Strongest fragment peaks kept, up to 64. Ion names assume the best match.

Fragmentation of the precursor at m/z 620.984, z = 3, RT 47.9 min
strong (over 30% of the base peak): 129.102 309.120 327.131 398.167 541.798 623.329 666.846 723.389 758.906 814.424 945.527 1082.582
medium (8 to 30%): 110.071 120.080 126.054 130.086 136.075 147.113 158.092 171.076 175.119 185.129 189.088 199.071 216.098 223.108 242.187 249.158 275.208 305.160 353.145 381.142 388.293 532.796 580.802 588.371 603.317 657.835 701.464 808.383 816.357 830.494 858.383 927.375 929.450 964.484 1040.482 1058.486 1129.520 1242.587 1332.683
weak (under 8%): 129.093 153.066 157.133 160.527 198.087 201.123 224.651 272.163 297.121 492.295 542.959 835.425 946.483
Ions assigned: 110.071 (immonium H); 129.102 (y1-H2O); 130.086 (y1-NH3); 136.075 (immonium Y); 147.113 (y1); 157.133 (internal AL-CO); 185.129 (internal AL); 189.088 (a2); 198.087 (internal SQ-H2O); 199.071 (b2-H2O); 201.123 (internal LS); 216.098 (internal SQ); 242.187 (internal LK); 272.163 (internal ALS); 275.208 (y2); 327.131 (b3-H2O); 388.293 (y3); 398.167 (b4-H2O); 532.796 (y9-H2O++); 541.798 (y9++); 588.371 (y5); 623.329 (y10++); 657.835 (y11-H2O++); 666.846 (y11++); 701.464 (y6); 723.389 (y12++); 758.906 (y13++); 814.424 (y14-NH3++); 830.494 (y7); 945.527 (y8); 1082.582 (y9); 1332.683 (y11)
Leading candidate: ESQALSYHDELAELKK (high, 99%)
Modifications: none | Monoisotopic mass: 1859.9265 Da | Backbone bonds with an ion: 12 of 15 | Organism: Toxoplasma gondii | Measured neutral mass: 1859.930 Da | Residues the ladder does not order: E1-Q3, A12-E13

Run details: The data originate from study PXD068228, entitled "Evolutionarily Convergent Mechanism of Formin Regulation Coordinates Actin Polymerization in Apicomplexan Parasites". The analysed material came from Toxoplasma gondii ME49. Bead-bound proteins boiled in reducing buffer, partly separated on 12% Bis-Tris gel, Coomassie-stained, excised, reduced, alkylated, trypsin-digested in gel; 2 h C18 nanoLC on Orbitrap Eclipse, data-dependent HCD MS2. The sample: strain: ME49; extract: in-gel tryptic digest. Protein cleavage by trypsin. The mass spectrometer used for acquisition was Orbitrap Eclipse.